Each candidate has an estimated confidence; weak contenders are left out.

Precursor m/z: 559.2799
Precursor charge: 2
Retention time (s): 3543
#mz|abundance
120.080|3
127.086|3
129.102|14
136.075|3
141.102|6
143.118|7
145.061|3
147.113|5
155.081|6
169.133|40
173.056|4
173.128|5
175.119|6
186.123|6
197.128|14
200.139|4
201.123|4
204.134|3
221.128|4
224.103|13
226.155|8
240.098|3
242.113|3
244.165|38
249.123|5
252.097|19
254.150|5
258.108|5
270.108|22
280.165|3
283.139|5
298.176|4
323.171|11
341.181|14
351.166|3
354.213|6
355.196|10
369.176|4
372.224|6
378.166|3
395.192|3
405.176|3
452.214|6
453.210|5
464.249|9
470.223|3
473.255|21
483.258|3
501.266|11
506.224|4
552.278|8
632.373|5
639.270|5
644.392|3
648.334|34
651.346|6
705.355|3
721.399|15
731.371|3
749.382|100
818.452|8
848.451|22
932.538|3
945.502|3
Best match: DGPVTFEQPK
Estimated confidence: firm
Runners-up: nothing close
Modified residues: none
Elemental formula: C50H76N12O17
Monoisotopic mass: 1116.5451 Da
Precursor mass error: +0.1 ppm
Intensity explained: 79%
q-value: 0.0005
Order taken from the database: D1-G2
Marked peaks: y6 (749.382) | int PV-CO (169.133) | y2 (244.165) | y5 (648.334) | b3 (270.108) | y7 (848.451) | y8++ (473.255) | b3-H2O (252.097) | a4 (341.181) | y1-H2O (129.102) | int PV (197.128) | y4 (501.266) | y3-NH3 (355.196) | y8-H2O++ (464.249) | y2-H2O (226.155) | y3-H2O (354.213) | int GP (155.081) | y3 (372.224) | b5-H2O (452.214) | int TF (249.123) | int VT-CO (173.128) | int GPV (254.150) | y1 (147.113) | int EQ (258.108) | int TFEQ (506.224) | int VT (201.123) | int PVT (298.176) | b4 (369.176) | int TF-CO (221.128) | b2 (173.056) | int TFE (378.166) | int GP-CO (127.086) | a3 (242.113) | int PVT-H2O (280.165) | b4-H2O (351.166) | y8 (945.502) | a2 (145.061) | int FEQ (405.176) | imm F (120.080) | int EQ-H2O (240.098) | y6-H2O (731.371) | y4-H2O (483.258) | b5 (470.223)

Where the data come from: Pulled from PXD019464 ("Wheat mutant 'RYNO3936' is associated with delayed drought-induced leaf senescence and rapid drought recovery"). The sample material stems from Triticum aestivum. Conditions of this sample: material: leaf. The digesting enzyme was trypsin. MS/MS acquired on Orbitrap Fusion.